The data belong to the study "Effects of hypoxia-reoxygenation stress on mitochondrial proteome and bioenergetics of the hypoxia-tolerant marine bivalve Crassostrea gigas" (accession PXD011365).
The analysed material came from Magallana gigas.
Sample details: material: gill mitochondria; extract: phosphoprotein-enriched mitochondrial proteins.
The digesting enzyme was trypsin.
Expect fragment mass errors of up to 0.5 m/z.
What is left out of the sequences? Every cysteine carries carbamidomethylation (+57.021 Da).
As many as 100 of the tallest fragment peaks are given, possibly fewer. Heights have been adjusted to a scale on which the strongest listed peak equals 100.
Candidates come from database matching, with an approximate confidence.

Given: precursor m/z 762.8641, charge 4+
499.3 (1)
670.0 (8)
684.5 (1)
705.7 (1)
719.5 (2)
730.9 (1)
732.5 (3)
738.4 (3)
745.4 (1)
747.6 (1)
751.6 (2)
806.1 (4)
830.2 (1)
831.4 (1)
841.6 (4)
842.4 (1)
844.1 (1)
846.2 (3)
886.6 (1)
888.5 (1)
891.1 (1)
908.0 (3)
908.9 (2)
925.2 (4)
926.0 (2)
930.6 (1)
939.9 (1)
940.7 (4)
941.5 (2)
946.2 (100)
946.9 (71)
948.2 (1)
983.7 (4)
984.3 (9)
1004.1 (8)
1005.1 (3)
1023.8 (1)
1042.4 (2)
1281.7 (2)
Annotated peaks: 732.5 [y_12++] | 806.1 [y_13++ +F] | 841.6 [y_14++ +A] | 1004.1 [y_17++ +PEV] | 670.0 [y_17+++] | 908.0 [y_23+++] | 946.2 [y_24+++ +N(deam)] | 1042.4 [b_9+]
Likeliest peptide: VLN(deam)GEYDHIPEVAFYM(ox)VGHIEEVDQK
Conf.: 80%
Neutral mass: 3047.427 Da